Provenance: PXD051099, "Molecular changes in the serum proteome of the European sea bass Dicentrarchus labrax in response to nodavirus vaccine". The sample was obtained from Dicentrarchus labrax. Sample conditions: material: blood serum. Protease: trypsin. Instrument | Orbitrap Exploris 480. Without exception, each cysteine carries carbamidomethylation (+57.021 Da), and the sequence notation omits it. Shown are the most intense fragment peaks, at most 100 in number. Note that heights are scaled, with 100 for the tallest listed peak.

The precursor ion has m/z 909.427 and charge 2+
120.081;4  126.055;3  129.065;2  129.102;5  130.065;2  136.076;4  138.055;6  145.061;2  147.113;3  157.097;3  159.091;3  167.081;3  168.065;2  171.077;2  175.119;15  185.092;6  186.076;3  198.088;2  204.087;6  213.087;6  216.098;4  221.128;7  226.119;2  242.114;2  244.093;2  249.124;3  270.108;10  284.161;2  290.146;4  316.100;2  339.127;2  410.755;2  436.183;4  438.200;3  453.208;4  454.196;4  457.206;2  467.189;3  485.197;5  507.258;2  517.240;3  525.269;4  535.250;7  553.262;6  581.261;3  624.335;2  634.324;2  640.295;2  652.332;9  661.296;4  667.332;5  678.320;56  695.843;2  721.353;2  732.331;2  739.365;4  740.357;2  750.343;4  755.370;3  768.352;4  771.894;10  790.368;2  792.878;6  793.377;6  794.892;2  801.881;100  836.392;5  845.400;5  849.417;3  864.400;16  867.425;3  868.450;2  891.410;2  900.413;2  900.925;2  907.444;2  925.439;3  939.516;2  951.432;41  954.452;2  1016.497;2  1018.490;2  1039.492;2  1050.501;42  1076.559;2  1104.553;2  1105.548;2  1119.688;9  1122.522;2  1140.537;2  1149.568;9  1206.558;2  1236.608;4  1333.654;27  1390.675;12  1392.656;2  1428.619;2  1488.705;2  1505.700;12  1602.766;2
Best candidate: AGSPN(deam)GPSVVSWPQYDR
Certainty: very strong
Runners-up: none found
PTMs: deamidation on N5 | Formula: C80H116N22O27 | Calculated mass: 1816.8380 Da | Matched intensity: 76% | Bond coverage: 14 of 16 | Taxon: Dicentrarchus labrax | Observed mass: 1816.839 Da | Order not shown by the fragments: A1-G2, P13-Q14
Peaks accounted for:
mz,ion
175.119,y(1)
290.146,y(2)
453.208,y(3)
678.320,y(5)
864.400,y(6)
951.432,y(7)
1050.501,y(8)
1149.568,y(9)
1236.608,y(10)
1333.654,y(11)
667.332,y(11)++
1390.675,y(12)
695.843,y(12)++
1505.700,y(13)
1602.766,y(14)
801.881,y(14)++
845.400,y(15)++
129.065,b(2)
216.098,b(3)
485.197,b(6)
768.352,b(9)
867.425,b(10)
954.452,b(11)
1140.537,b(12)
436.183,y(3)-NH3
661.296,y(5)-NH3
517.240,y(8)-NH3++
792.878,y(14)-H2O++
836.392,y(15)-H2O++
198.088,b(3)-H2O
467.189,b(6)-H2O
750.343,b(9)-H2O
849.417,b(10)-H2O
1122.522,b(12)-H2O
457.206,a(6)
740.357,a(9)
900.413,precursor-H2O++
145.061,internal GS
157.097,internal SP-CO
167.081,internal SP-H2O
185.092,internal SP
213.087,internal PN(deam)
226.119,internal PQ
242.114,internal GSP
270.108,internal PN(deam)G
284.161,internal PSV
454.196,internal PN(deam)GPS
553.262,internal PN(deam)GPSV
136.076,Y immonium
159.091,W immonium
793.377,y(14)-H2O++ M+1